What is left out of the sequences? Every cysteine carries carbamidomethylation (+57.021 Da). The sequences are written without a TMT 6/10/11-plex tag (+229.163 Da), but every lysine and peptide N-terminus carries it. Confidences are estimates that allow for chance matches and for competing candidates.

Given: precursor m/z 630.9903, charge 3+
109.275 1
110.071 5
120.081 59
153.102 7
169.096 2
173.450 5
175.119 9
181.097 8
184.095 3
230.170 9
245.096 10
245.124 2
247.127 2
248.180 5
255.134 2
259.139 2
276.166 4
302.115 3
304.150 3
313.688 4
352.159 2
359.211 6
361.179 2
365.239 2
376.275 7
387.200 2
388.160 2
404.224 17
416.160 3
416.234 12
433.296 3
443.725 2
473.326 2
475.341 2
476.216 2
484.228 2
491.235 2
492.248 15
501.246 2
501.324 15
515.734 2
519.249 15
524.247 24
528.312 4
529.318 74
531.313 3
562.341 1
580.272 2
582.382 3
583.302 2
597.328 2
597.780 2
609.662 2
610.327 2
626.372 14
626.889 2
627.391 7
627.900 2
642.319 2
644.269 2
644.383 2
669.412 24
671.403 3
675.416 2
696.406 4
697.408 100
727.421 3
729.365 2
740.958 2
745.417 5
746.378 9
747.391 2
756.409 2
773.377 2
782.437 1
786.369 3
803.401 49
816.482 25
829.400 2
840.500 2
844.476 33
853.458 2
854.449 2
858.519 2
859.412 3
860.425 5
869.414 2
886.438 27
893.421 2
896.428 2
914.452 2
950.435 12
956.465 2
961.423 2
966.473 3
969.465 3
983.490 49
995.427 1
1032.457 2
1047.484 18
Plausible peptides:
1. EGLPAFPM(ox)GNIDQTR | firm
PTMs: oxidation on M8
Calculated mass: 1889.9508 Da
Precursor error: -0.9 ppm
Matched intensity: 79%
Bonds covered: 13 of 14
Ions assigned:
697.408 → b5
529.318 → b3
120.081 → F immonium
983.490 → y9-CH4SO
803.401 → y7
844.476 → b6
886.438 → y8-CH4SO
816.482 → a6
524.247 → y9++
669.412 → a5
1047.484 → y9
404.224 → y3
501.324 → a3
519.249 → y4
492.248 → y9-CH4SO++
626.372 → b4
950.435 → y8
416.234 → b2
245.096 → internal-PM(ox)
746.378 → y6
175.119 → y1
230.170 → tag ion
359.211 → b1
276.166 → y2
416.160 → internal-PM(ox)GN
302.115 → internal-PM(ox)G
786.369 → y7-NH3
169.096 → internal-PA
501.246 → y4-H2O
387.200 → y3-NH3
515.734 → y9-NH3++
259.139 → y2-NH3
644.269 → internal-PM(ox)GNID
597.780 → y10++

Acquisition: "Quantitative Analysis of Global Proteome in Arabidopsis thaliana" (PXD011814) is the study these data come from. Sample species: Arabidopsis thaliana. Sample conditions: material: seedling. Enzyme used for proteolysis: trypsin. The fragmentation method was HCD, and the measurements were made on Q Exactive.